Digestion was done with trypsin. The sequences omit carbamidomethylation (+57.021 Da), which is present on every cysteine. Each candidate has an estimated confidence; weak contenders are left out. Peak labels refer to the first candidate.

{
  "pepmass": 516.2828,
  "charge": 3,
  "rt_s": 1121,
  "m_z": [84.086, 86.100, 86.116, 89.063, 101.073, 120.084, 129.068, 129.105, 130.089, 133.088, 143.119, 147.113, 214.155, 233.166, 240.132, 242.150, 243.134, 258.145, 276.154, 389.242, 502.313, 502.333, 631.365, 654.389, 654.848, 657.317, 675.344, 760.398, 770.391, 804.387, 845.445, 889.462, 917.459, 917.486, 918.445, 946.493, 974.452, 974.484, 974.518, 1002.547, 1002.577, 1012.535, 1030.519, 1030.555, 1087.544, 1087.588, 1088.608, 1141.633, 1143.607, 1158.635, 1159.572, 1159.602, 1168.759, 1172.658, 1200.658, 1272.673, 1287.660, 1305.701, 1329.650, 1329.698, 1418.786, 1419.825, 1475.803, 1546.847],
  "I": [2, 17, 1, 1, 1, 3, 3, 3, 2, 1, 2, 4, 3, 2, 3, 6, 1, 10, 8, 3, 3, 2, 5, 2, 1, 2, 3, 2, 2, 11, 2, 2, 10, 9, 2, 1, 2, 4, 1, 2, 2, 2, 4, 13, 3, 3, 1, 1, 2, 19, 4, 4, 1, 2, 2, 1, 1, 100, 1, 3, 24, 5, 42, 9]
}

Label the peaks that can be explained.
147.113	y1
276.154	y2
389.242	y3
502.333	y4
631.365	y5
760.398	y6
1305.701	y10
1418.786	y11
1475.803	y12
129.068	b2
242.150	b3
1158.635	b10
130.089	y1-NH3
258.145	y2-H2O
214.155	a3
1546.847	p
243.134	internal LE

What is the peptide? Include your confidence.
  AGIFERLEELIEK (very high, 99%)